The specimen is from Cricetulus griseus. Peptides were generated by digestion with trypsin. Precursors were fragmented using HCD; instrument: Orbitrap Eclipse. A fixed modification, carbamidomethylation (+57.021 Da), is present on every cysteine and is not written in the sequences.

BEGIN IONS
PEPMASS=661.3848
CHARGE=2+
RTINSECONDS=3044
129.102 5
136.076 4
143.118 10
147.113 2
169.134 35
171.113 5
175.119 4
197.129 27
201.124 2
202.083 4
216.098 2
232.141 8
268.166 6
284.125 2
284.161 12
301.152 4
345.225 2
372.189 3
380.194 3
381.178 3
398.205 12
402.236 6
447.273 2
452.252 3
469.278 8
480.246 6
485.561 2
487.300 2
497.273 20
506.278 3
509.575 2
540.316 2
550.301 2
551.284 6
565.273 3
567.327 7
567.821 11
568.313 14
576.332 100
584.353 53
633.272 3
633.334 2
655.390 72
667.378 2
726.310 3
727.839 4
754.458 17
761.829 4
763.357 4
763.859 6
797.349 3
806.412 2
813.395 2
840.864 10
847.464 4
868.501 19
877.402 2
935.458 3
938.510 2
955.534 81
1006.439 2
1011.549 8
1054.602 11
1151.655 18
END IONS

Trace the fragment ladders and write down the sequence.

The 2+ precursor at m/z 661.3848 corresponds to a neutral mass of 1320.755 Da.

We read the y series from the C-terminus, starting from water plus a proton (19.018):
y1 175.119: +156.101 = R
y2 232.141: +57.022 = G
y3 345.225: +113.084 = L/I
y5 487.300: +142.075 = a gap consistent with A + A
y6 584.353: +97.053 = P
y7 655.390: +71.037 = A
y8 754.458: +99.068 = V
y9 868.501: +114.043 = N
y10 955.534: +87.033 = S
y11 1054.602: +99.068 = V
y12 1151.655: +97.053 = P
From: last y ion; to: whole peptide (MH+); difference: 170.11 = a gap that could be A + V, or G + L/I

Starting from a proton (1.007), the b series reads from the N-terminus:
b2 171.113: +170.106 = a gap that could be A + V, or G + L/I
b3 268.166: +97.053 = P
b? 568.313: +300.147 = an open gap
b? 667.378: +99.065 = V

Together the steps give (170.106 Da)PVSNVAP(142.075 Da)LGR, with each open stretch written as its mass. Each L may be isoleucine.

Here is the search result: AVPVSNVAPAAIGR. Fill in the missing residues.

170.106 Da is AV, whose residues add up to 170.106.
142.075 Da is AA, whose residues add up to 142.074.
The whole peptide comes to 1320.751 Da, against 1320.755 measured.

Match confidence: near certain
Explained peaks:
* 143.118 = a2
* 169.134 = internal-VP-CO
* 171.113 = b2
* 175.119 = y1
* 197.129 = internal-VP
* 202.083 = internal-SN
* 232.141 = y2
* 268.166 = b3
* 284.161 = internal-PVS
* 301.152 = internal-VSN
* 345.225 = y3
* 372.189 = internal-SNVA
* 398.205 = internal-PVSN
* 487.300 = y5
* 497.273 = internal-PVSNV
* 540.316 = a6
* 550.301 = b6-H2O
* 551.284 = b6-NH3
* 567.327 = y6-NH3
* 567.821 = y12-NH3^2
* 568.313 = b6
* 576.332 = y12^2
* 584.353 = y6
* 655.390 = y7
* 667.378 = b7
* 754.458 = y8
* 868.501 = y9
* 938.510 = y10-NH3
* 955.534 = y10
* 1054.602 = y11
* 1151.655 = y12